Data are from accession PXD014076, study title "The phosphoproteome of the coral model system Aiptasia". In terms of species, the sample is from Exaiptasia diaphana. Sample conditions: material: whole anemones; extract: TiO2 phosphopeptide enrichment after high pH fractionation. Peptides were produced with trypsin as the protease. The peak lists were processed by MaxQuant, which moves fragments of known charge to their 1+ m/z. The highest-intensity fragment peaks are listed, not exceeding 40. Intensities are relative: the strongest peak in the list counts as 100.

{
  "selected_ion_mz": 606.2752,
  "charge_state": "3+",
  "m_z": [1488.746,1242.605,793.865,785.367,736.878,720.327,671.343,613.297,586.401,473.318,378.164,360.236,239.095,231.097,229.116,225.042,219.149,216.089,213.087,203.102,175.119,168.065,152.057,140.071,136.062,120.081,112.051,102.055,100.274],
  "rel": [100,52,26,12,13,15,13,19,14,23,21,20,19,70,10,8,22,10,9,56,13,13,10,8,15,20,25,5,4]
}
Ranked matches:
1) TEFVNNS[+79.9663]DDEILGKR (confidence 0.99)
Mods: phosphorylation on S7; Elemental formula: C73H118N21O31P; Calculated mass: 1815.8040 Da; Precursor mass error: -0.1 ppm; Bonds covered: 6 of 14; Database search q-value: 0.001; Species: Exaiptasia diaphana; Residues the ladder does not order: T1-E2, V4-E10, G13-K14
Annotated peaks: {"102.055": "imm E", "120.081": "imm F", "175.119": "y1", "203.102": "a2", "213.087": "b2-18", "231.097": "b2", "360.236": "y3", "378.164": "b3", "473.318": "y4", "586.401": "y5", "671.343": "y12-98^2", "720.327": "y12^2", "793.865": "y13^2", "1242.605": "y11-98", "1488.746": "y13-98"}